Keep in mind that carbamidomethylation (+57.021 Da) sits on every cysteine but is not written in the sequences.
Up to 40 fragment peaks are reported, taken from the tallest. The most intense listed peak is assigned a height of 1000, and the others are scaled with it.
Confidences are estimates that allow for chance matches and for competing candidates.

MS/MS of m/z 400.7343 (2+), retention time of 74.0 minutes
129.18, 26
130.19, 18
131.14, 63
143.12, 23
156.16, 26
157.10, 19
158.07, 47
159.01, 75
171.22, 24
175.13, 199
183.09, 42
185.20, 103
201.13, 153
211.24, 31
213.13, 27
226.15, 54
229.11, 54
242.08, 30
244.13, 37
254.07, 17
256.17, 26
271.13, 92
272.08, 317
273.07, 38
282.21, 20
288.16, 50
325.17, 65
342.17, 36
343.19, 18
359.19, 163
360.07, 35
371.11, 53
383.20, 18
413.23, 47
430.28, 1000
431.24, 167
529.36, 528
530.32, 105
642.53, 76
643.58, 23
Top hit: (carb)-DLVAALR
Confidence: high
Other possibilities: none found
Molecular formula: C34H61N11O11
Backbone bonds with an ion: 6 of 6
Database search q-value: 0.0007
Observed mass: 799.454 Da
Assigned peaks:
a1 131.14
y1-NH3 158.07
b1 159.01
y1 175.13
a2 244.13
b2-H2O 254.07
y2-NH3 271.13
b2 272.08
y2 288.16
y3-NH3 342.17
y3 359.19
y3 isotope 360.07
b3 371.11
y4-NH3 413.23
y4 430.28
y4 isotope 431.24
y5 529.36
y5 isotope 530.32
y6 642.53
y6 isotope 643.58

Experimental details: The biological material was derived from Methylorubrum extorquens PA1. The proteins were cleaved with trypsin. The measurements used Orbitrap Fusion as the mass spectrometer and HCD for fragmentation. Low-resolution MS/MS; allow 0.5 m/z on fragment masses.